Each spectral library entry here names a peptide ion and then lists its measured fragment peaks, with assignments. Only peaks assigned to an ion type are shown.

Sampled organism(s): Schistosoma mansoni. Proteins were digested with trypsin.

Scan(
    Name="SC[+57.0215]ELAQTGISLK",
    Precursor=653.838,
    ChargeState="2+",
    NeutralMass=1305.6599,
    peaks=[(101.071, 10, "immonium Q"), (102.055, 36, "immonium E"), (129.102, 39, "y1-18"), (147.113, 37, "y1"), (220.075, 16, "a2"), (248.070, 69, "b2"), (260.197, 9, "y2"), (347.229, 53, "y3"), (371.228, 11, "internal GISL"), (377.112, 78, "b3"), (517.336, 29, "y5"), (618.382, 37, "y6"), (729.418, 13, "y7-17"), (746.440, 12, "y7"), (817.479, 100, "y8"), (912.547, 16, "y9-18"), (930.556, 69, "y9"), (1059.604, 46, "y10")]
)
P(correct): 0.99

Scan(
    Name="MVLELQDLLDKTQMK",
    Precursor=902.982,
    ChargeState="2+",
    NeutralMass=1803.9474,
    peaks=[(129.103, 27, "y1-18"), (130.087, 12, "y1-17"), (147.113, 19, "y1"), (203.121, 92, "a2"), (215.139, 15, "internal LE-28"), (231.116, 100, "b2"), (242.150, 11, "internal LQ"), (243.134, 53, "internal LE"), (244.093, 9, "internal QD"), (278.153, 21, "y2"), (344.200, 47, "b3"), (356.218, 18, "internal LEL"), (357.177, 19, "internal LQD"), (388.201, 9, "y3-18"), (445.247, 10, "a4"), (457.231, 12, "internal DLLD"), (473.243, 55, "b4"), (507.260, 36, "y4"), (586.325, 9, "b5"), (635.355, 50, "y5"), (750.383, 45, "y6"), (863.466, 41, "y7"), (976.551, 54, "y8"), (1073.559, 9, "y9-18"), (1091.575, 77, "y9"), (1201.623, 18, "y10-18"), (1202.613, 52, "y10-17"), (1219.636, 57, "y10"), (1332.722, 80, "y11"), (1443.748, 16, "y12-18"), (1461.763, 45, "y12"), (1574.847, 48, "y13"), (1804.950, 18, "parent")]
)
P(correct): 0.99

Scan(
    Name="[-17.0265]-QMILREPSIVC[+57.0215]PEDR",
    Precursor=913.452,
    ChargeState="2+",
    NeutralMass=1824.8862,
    peaks=[(175.119, 30, "y1"), (290.146, 9, "y2"), (356.166, 4, "b3"), (499.214, 3, "y4-17"), (516.242, 3, "y4"), (625.351, 3, "b5"), (676.273, 3, "y5"), (754.398, 3, "b6"), (1072.508, 22, "y9"), (1150.634, 11, "b10"), (1201.550, 4, "y10"), (1310.652, 5, "b11"), (1536.742, 9, "b13"), (1651.776, 24, "b14"), (1825.894, 100, "parent")]
)
P(correct): 0.99

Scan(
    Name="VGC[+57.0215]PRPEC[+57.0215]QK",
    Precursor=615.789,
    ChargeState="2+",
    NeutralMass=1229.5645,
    peaks=[(101.071, 12, "immonium Q"), (129.102, 73, "a2"), (130.086, 36, "y1-17"), (133.043, 100, "immonium C(cam)"), (147.112, 43, "y1"), (157.097, 8, "b2"), (254.161, 9, "internal PR"), (257.161, 6, "y2-18"), (258.145, 32, "y2-17"), (289.132, 13, "a3"), (317.127, 19, "b3"), (435.202, 16, "y3"), (661.304, 14, "y5"), (796.375, 53, "b7"), (897.424, 22, "y7-17"), (914.455, 98, "y7"), (928.410, 13, "a8"), (956.396, 33, "b8"), (1056.466, 43, "y8-18"), (1074.469, 14, "y8"), (1084.465, 19, "b9"), (1131.503, 17, "y9")]
)
P(correct): 0.99